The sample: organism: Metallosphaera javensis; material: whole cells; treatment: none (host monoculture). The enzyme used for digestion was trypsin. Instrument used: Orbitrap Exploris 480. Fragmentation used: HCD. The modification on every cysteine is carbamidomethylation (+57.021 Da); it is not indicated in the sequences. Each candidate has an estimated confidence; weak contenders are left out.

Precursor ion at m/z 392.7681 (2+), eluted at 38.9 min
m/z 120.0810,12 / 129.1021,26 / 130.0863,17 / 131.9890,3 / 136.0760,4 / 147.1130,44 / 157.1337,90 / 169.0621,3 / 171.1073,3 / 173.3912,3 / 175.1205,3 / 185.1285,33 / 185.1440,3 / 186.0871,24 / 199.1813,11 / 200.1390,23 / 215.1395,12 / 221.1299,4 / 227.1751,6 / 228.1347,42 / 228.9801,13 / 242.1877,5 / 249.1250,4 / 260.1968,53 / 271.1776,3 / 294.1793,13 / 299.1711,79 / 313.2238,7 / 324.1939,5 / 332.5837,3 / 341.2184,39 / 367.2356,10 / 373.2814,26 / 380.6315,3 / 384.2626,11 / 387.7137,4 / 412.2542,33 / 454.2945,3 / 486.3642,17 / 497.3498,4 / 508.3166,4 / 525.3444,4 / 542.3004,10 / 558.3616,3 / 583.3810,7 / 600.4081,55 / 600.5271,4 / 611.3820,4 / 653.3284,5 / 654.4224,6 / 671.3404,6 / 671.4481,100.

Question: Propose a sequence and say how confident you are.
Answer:
  LANLILK: 99%

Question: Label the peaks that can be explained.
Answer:
  129.1021 y1-H2O
  130.0863 y1-NH3
  147.1130 y1
  157.1337 a2
  185.1285 b2
  186.0871 int(AN)
  199.1813 int(LI-CO)
  200.1390 int(NL-CO)
  227.1751 int(LI)
  228.1347 int(NL)
  242.1877 y2-H2O
  260.1968 y2
  271.1776 a3
  299.1711 b3
  341.2184 int(NLI)
  373.2814 y3
  384.2626 a4
  412.2542 b4
  486.3642 y4
  508.3166 b5-NH3
  525.3444 b5
  583.3810 y5-NH3
  600.4081 y5
  654.4224 y6-NH3
  671.4481 y6

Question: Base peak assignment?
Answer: m/z 671.4481 is due to y6, that is, the last 6 residues (ANLILK), charge 1+.